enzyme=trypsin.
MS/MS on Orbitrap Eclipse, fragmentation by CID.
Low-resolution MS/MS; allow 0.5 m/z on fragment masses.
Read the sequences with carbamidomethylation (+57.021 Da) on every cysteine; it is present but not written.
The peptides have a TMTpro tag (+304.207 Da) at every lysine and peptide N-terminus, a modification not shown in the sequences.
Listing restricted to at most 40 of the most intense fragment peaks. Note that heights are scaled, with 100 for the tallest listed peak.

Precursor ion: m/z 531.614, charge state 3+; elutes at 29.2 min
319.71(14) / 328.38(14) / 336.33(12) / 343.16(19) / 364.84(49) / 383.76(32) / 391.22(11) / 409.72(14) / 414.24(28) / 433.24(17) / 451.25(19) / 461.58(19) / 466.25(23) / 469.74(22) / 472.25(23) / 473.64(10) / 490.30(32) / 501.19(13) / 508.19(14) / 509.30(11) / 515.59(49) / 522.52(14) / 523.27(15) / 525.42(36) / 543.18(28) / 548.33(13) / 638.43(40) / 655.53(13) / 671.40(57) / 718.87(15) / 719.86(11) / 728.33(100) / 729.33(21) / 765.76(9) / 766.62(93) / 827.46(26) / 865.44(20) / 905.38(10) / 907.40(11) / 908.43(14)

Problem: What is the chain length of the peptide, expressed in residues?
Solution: 12 residues.

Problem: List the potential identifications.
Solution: YGLQVGGAACHR
Confidence: secure

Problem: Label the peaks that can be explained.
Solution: [(472.25, "y3"), (543.18, "y4"), (671.40, "y6"), (336.33, "y6²⁺"), (728.33, "y7"), (364.84, "y7²⁺"), (827.46, "y8"), (414.24, "y8²⁺"), (525.42, "b2"), (638.43, "b3"), (766.62, "b4"), (383.76, "b4²⁺"), (490.30, "b7²⁺"), (729.33, "y7 13C")]